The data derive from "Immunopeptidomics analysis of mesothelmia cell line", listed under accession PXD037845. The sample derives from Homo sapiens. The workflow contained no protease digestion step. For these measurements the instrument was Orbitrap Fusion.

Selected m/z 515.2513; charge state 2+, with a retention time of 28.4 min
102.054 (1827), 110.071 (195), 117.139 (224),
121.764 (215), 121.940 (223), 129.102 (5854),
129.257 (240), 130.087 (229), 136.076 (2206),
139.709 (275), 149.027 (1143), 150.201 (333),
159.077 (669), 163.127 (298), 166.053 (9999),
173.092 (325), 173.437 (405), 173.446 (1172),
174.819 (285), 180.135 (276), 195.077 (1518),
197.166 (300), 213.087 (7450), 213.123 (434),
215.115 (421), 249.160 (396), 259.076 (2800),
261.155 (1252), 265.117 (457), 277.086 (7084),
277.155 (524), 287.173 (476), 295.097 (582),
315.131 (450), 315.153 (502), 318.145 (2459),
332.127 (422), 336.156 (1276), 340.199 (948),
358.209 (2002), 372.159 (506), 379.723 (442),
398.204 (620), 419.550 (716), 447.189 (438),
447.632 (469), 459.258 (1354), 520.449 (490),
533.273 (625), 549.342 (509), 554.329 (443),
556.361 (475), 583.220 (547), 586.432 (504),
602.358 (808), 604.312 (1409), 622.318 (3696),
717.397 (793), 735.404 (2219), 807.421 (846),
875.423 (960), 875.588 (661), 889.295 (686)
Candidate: SAKATYLEM(+15.99), probability 99%
PTMs: oxidation on M9 | Elemental formula: C44H72N10O16S | Calculated mass: 1028.4848 Da | Matched intensity: 53% | Bond coverage: 7 of 8 | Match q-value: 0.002 | Protein match: Protein MON2 homolog (MON2, Q7Z3U7) | Protein positions: 462-470 | Taxon: Homo sapiens | Observed mass: 1028.488 Da
Labelled peaks: Imm-E = 102.054; Imm-Y = 136.076; b_2 = 159.077; y_1 = 166.053; internal AT = 173.092; internal YL-CO = 249.160; internal TY = 265.117; y_2-H2O = 277.086; internal YL = 277.155; b_3 = 287.173; y_2 = 295.097; internal ATY-H2O = 318.145; internal ATY = 336.156; b_4-H2O = 340.199; b_4 = 358.209; b_5 = 459.258; b_6-H2O = 604.312; b_6 = 622.318; b_7-H2O = 717.397; b_7 = 735.404; y_7-CH4SO = 807.421